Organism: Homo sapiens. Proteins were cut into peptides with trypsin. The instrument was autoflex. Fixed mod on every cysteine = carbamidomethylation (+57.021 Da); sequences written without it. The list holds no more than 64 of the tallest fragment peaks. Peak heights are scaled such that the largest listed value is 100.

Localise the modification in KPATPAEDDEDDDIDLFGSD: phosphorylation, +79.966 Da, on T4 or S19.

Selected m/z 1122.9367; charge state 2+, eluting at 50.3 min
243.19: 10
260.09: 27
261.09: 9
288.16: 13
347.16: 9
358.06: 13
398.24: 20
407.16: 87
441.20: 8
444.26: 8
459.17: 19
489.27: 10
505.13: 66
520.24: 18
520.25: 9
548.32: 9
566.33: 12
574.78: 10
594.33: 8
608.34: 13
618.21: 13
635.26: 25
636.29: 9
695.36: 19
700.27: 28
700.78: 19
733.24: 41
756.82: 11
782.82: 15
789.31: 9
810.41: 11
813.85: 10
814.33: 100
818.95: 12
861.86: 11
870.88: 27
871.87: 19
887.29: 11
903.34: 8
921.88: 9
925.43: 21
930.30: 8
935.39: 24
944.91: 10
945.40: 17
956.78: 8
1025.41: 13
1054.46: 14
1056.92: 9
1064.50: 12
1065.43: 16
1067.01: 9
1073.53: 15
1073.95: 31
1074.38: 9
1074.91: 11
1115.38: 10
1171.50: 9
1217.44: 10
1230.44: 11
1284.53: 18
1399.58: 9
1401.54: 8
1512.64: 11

The modification must be on S19, not on T4, to fit y4 at 505.13, y6 at 733.24 and b15²⁺ at 814.33. Result: site S19, KPATPAEDDEDDDIDLFGS[Phospho]D.

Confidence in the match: 99%
Identified fragments: 814.33: b15²⁺; 407.16: y4-H3PO4; 505.13: y4; 733.24: y6; 1073.95: precursor-H3PO4²⁺; 700.27: b13²⁺; 260.09: y3-H3PO4; 870.88: b16²⁺; 635.26: y6-H3PO4; 935.39: b17-H2O²⁺; 925.43: b9; 398.24: b4; 695.36: b7; 520.24: y5-H3PO4; 1284.53: b12; 1054.46: b10; 358.06: y3; 618.21: y5; 566.33: b6; 756.82: b14²⁺; 810.41: b8; 1512.64: b14; 861.86: b16-H2O²⁺; 489.27: internal IDLF; 1399.58: b13; 548.32: b6-H2O